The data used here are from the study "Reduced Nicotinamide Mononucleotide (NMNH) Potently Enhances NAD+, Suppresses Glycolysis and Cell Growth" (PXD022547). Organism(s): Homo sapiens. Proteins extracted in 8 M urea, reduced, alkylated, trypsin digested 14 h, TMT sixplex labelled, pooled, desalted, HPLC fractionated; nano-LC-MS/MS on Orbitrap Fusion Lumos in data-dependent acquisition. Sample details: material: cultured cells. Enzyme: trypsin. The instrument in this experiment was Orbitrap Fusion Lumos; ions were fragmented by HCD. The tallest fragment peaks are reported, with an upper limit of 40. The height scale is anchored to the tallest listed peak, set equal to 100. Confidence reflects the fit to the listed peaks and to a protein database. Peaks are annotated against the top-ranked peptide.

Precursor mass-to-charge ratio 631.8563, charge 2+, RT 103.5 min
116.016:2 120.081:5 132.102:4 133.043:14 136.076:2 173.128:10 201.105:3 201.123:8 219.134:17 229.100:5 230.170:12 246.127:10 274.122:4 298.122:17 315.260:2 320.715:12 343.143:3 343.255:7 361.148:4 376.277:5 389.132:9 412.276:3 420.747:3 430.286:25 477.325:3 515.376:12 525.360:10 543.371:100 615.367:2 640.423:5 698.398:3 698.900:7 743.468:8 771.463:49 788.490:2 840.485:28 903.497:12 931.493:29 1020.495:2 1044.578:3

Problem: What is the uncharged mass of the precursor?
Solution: 1261.698 Da [(m/z − 1.00728) × 2].

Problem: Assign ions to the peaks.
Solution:
132.102: y(1)
219.134: y(2)
343.255: b(1)
430.286: b(2)
543.371: b(3)
640.423: b(4)
771.463: b(5)
931.493: b(6)
1044.578: b(7)
201.123: y(2)-18
412.276: b(2)-18
525.360: b(3)-18
315.260: a(1)
515.376: a(3)
743.468: a(5)
903.497: a(6)
201.105: internal-PM-28
229.100: internal-PM
246.127: internal-C(+57.02)L-28
274.122: internal-C(+57.02)L
389.132: internal-PMC(+57.02)
133.043: Imm-C(cam)
230.170: intact tag

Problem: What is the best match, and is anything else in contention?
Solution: (+229.16)-ISIPMC(+57.02)LSL
Estimated confidence: very high, 99%

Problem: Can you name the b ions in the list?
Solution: b1, b2, b3, b4, b5, b6 and b7.

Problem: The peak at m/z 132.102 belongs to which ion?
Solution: The signal at m/z 132.102 corresponds to y(1), namely the last residue (L), charge 1+.

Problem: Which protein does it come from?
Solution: Neutral alpha-glucosidase AB (GANAB, Q14697), residues 628 to 636.

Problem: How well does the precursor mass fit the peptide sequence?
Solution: m/z (calc) = 631.8561; error = +0.3 ppm.